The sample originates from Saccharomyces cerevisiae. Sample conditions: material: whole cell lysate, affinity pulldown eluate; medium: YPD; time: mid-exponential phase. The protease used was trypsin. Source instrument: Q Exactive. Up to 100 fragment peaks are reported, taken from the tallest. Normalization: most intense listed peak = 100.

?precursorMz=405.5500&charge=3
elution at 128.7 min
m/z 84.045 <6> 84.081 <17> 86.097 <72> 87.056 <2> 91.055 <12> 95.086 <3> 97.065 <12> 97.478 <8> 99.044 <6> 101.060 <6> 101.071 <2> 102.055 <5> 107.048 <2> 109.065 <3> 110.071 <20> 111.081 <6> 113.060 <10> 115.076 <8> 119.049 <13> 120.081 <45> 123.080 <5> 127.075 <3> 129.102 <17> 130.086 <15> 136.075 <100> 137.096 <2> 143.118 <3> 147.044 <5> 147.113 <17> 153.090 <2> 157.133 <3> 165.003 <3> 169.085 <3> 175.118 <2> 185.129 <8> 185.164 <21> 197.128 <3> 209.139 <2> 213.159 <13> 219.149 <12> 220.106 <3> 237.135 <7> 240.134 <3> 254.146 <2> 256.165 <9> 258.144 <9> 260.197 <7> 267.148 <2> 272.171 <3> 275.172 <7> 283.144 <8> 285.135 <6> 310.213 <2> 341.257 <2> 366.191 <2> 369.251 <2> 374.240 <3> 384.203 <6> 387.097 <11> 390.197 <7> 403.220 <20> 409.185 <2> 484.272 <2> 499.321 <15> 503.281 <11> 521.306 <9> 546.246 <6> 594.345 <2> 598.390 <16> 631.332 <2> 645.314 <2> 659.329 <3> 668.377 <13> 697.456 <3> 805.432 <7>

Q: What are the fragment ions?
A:
m/z 147.11: y_1 +K
m/z 260.20: y_2 +I
m/z 374.24: y_3 +N
m/z 521.31: y_4 +F
m/z 668.38: y_5 +F
m/z 805.43: y_6 +H
m/z 403.22: y_6 2+
m/z 129.10: y_1-H2O
m/z 130.09: y_1-NH3
m/z 283.14: a_2
m/z 209.14: VH-CO internal
m/z 237.14: VH internal
m/z 285.14: HF internal
m/z 384.20: FVH internal
m/z 409.19: FFN internal
m/z 546.25: HFFN internal
m/z 84.08: immonium K-NH3
m/z 86.10: immonium L/I
m/z 87.06: immonium N
m/z 110.07: immonium H
m/z 120.08: immonium F
m/z 136.08: immonium Y

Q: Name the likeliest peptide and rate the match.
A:
  YFVHFFNIK, very strong, 99%